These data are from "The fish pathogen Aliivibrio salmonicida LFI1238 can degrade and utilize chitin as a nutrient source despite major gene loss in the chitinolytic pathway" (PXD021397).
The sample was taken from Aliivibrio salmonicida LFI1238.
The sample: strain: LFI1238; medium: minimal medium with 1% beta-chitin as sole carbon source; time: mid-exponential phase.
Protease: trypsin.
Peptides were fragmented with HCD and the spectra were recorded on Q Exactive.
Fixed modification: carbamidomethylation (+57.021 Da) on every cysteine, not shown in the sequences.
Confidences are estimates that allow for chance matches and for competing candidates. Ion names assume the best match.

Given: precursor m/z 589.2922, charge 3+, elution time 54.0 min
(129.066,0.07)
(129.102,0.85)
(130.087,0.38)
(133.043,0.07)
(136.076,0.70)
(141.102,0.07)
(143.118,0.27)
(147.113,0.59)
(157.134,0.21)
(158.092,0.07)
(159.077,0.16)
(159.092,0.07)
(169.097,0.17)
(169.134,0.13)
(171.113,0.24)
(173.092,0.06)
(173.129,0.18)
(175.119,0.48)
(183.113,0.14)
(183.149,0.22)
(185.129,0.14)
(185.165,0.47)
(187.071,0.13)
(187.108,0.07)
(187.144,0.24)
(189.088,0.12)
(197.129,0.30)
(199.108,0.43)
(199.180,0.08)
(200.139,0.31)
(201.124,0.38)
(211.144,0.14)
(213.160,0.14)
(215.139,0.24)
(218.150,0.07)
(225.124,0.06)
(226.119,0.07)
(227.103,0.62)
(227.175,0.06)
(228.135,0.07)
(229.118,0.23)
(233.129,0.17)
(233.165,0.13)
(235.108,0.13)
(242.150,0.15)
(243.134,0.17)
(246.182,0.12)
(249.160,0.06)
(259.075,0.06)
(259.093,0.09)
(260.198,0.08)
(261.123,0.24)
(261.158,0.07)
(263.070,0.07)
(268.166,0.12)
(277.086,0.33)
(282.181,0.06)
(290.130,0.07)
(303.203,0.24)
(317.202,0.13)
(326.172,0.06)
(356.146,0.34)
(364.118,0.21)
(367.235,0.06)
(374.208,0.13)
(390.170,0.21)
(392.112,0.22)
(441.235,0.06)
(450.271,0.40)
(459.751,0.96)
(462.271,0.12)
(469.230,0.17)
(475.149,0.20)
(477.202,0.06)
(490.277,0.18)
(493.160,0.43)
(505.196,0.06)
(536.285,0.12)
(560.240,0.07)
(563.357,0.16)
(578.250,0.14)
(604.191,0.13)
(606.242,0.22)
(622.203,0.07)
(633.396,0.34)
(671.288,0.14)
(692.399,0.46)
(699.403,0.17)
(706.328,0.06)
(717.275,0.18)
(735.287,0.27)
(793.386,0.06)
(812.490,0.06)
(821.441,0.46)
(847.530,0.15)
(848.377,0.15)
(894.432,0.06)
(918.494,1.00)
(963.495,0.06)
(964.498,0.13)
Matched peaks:
- y8, 918.494
- y8^2, 459.751
- y1-H2O, 129.102
- y1, 147.113
- y6, 692.399
- y7, 821.441
- b4, 493.160
- y4, 450.271
- y1-NH3, 130.087
- internal-PEE, 356.146
- b6, 735.287
- y3, 303.203
- b5, 606.242
- internal-DM[Oxidation]E, 392.112
- b3, 364.118
- internal-M[Oxidation]EI, 390.170
- b4-H2O, 475.149
- b6-H2O, 717.275
- internal-ELPE, 469.230
- y5, 563.357
- b7, 848.377
- a5, 578.250
- b6-CH4SO, 671.288
- y2, 246.182
- a2, 189.088
- internal-DM[Oxidation]EI, 505.196
- y5^2, 282.181
Candidate sequences:
- TDM[Oxidation]EIELPEEIFGVK - 99%
Mods: oxidation on M3; Formula: C78H124N16O28S; Calculated mass: 1764.8492 Da; Backbone bonds with an ion: 12 of 14; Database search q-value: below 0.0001; Observed mass: 1764.855 Da; Residues the ladder does not order: T1-M3